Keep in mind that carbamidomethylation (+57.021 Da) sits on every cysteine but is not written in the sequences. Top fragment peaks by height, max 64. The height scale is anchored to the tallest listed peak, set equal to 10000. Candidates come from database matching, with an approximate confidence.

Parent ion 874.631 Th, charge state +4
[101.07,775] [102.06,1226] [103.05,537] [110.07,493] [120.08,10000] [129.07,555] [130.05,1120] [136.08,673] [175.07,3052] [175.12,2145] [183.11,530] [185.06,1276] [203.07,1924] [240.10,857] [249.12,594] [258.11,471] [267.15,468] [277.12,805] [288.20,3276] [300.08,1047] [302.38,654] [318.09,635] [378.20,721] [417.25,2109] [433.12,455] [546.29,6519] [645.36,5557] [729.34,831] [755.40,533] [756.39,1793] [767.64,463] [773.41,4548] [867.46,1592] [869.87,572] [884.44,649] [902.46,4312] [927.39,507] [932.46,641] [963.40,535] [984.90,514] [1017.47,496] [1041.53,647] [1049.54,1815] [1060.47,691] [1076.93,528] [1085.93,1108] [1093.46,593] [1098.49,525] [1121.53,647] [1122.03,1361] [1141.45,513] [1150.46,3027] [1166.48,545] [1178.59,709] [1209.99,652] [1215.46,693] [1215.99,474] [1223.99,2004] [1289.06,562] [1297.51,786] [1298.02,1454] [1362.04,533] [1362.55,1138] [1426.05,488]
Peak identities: 175.12 = y(1) +R, 288.20 = y(2) +I, 417.25 = y(3) +E, 546.29 = y(4) +E, 645.36 = y(5) +V, 773.41 = y(6) +Q, 902.46 = y(7) +E, 1049.54 = y(8) +F, 1098.49 = y(26)³⁺, 203.07 = b(2) +DS, 318.09 = b(3) +D, 433.12 = b(4) +D, 1085.93 = b(18)²⁺, 1150.46 = b(19)²⁺ +E, 1223.99 = b(20)²⁺ +F, 1297.51 = b(21)²⁺ +F, 1362.04 = b(22)²⁺ +E, 1426.05 = b(23)²⁺ +Q, 755.40 = y(6)-H2O, 756.39 = y(6)-NH3, 378.20 = y(6)-H2O²⁺, 884.44 = y(7)-H2O, 1178.59 = y(9)-H2O, 185.06 = b(2)-H2O, 300.08 = b(3)-H2O, 1076.93 = b(18)-H2O²⁺, 1141.45 = b(19)-H2O²⁺, 1215.46 = b(20)-NH3²⁺, 175.07 = a(2), 240.10 = EQ-H2O internal, 249.12 = EF-CO internal, 258.11 = EQ internal, 277.12 = EF internal, 101.07 = imm(Q), 102.06 = imm(E), 110.07 = imm(H), 120.08 = imm(F), 1298.02 = b(21)²⁺ iso1, 1362.55 = b(22)²⁺ iso1
Best hit: DSDDEEEVVHVDRDHFMDEFFEQVEEIR
P(correct): 99%
Also possible: none
Mods: none
Chemical formula: C149H215N39O57S
Monoisotopic mass: 3494.4845 Da
Share of listed intensity explained: 81%
Bond coverage: 13 of 27
Measured neutral mass: 3494.495 Da
Order taken from the database: D1-S2, E5-D18

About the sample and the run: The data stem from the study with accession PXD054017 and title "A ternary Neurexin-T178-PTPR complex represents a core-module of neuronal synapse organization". Species listed for the study: Mus musculus and Rattus norvegicus. Conditions of this sample: material: brain membrane fraction; treatment: none (input membranes); method: Q Exactive HF-X, HCD top25. Proteolysis: trypsin. Fragmentation: HCD.